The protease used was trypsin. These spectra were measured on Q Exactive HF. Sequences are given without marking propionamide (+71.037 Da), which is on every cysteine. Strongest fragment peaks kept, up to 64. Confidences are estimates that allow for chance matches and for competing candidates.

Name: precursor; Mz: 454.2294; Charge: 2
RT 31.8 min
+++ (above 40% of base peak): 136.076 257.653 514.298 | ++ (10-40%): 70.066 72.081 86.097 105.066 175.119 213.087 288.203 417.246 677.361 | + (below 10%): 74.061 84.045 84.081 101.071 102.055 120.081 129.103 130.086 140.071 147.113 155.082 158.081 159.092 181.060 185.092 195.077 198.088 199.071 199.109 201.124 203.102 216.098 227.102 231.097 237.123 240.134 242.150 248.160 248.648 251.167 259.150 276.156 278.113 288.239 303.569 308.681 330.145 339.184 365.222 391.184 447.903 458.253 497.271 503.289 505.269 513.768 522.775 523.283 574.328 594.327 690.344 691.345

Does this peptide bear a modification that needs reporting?
None to report.

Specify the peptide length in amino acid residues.
The peptide is 7 residues long.

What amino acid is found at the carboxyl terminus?
Arginine, written R.

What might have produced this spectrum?
ETYPELR
Match confidence: very high

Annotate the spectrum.
y1	175.119
y2	288.203
y3	417.246
y4	514.298
y4 2+	257.653
y5	677.361
y5 2+	339.184
b2	231.097
y4-NH3	497.271
y4-H2O 2+	248.648
b2-H2O	213.087
a1	102.055
a2	203.102
internal PE-CO	199.109
internal PE	227.102
P immonium	70.066
T immonium	74.061
E-H2O immonium	84.045
L/I immonium	86.097
Y immonium	136.076

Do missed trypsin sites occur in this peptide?
No site was missed.

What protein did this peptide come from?
Sideroflexin-1 (SFXN1, Q5E9M8), residues 308 to 314.

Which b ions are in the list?
b2.